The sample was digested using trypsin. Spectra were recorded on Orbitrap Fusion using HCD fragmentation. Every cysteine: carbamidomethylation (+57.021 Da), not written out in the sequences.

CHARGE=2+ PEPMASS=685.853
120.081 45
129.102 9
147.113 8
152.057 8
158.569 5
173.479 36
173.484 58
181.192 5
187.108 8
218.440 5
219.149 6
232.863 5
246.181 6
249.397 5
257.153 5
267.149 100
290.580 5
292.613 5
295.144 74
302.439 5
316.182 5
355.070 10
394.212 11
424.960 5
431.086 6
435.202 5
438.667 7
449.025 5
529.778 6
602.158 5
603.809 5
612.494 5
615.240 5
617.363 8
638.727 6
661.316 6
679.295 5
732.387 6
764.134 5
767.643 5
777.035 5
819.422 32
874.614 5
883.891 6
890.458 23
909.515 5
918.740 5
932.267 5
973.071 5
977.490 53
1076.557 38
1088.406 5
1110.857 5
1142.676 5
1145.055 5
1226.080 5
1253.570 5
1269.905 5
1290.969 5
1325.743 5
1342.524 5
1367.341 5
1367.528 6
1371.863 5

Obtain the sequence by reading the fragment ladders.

The 2+ precursor at m/z 685.853 corresponds to a neutral mass of 1369.691 Da.

Stepping through the y ions from the C-terminus, beginning from water plus a proton (19.018):
y1 147.113: +128.095 = K
y2 246.181: +99.068 = V
y(n) 617.363: +371.182 = an unresolved gap
y(n) 732.387: +115.024 = D
y(n) 819.422: +87.035 = S
y(n) 890.458: +71.036 = A
y(n) 977.490: +87.032 = S
y(n) 1076.557: +99.067 = V
Spacing between the final y ion and MH+: 294.14 = tentatively F + F

In the b series, reading runs from the N-terminus and begins at a proton (1.007):
b2 295.144: +294.137 = tentatively F + F
b3 394.212: +99.068 = V

These singly charged ions give only part of the sequence: <294.137>VSASD<371.182>VK.

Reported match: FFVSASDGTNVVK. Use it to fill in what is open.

294.137 Da is FF, whose residues add up to 294.137.
371.182 Da is GTNV, whose residues add up to 371.180.
The peptide's calculated mass is 1369.688 Da.

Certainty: 99%
Identified fragments:
- a2, 267.149
- b2, 295.144
- y10, 977.490
- imm F, 120.081
- y11, 1076.557
- y8, 819.422
- y9, 890.458
- b3, 394.212
- y1-H2O, 129.102
- internal VS, 187.108
- y6, 617.363
- y1, 147.113
- y11-H2O 2+, 529.778
- y2, 246.181
- y7, 732.387
- y12-NH3 2+, 603.809